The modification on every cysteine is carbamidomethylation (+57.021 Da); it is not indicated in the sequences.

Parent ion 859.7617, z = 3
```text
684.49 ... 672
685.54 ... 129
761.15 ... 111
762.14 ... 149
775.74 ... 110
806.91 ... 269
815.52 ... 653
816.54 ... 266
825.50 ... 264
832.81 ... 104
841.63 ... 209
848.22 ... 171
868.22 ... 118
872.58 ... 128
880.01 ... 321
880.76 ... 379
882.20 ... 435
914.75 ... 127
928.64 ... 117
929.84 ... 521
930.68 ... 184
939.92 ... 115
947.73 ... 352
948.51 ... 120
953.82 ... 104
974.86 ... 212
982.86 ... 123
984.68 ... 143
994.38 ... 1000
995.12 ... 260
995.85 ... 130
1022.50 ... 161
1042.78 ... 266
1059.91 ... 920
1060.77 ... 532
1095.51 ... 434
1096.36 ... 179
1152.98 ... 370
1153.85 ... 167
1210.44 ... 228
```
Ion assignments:
684.49 y6+
685.54 y6+ iso1
806.91 y14++
815.52 y7+
816.54 y7+ iso1
825.50 b15++
880.76 y15++
882.20 b16++
928.64 y8+
929.84 y16++
947.73 b17++
994.38 y17++
1042.78 y9+
1059.91 y18++
1095.51 y19++
1152.98 y20++
1210.44 y21++
Proposed peptide: TGNDAMEVFEQ[+0.9840]ALKNIMPVLEVK
Certainty: 70%
Also possible: TGNDAMEVFEQALKN[+0.9840]IMPVLEVK (25%)
Localization is not certain.
Protein's organism: Bacillus subtilis

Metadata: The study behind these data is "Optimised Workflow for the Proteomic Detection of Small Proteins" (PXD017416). organism=Bacillus subtilis subsp. subtilis str. 168. Sample conditions: strain: 168 trp+; material: cells (intracellular proteins); extract: Arg-C digest; method: LTQ Orbitrap Elite, CID. Frag. method: CID. The fragment scans are low resolution (about ±0.5 m/z).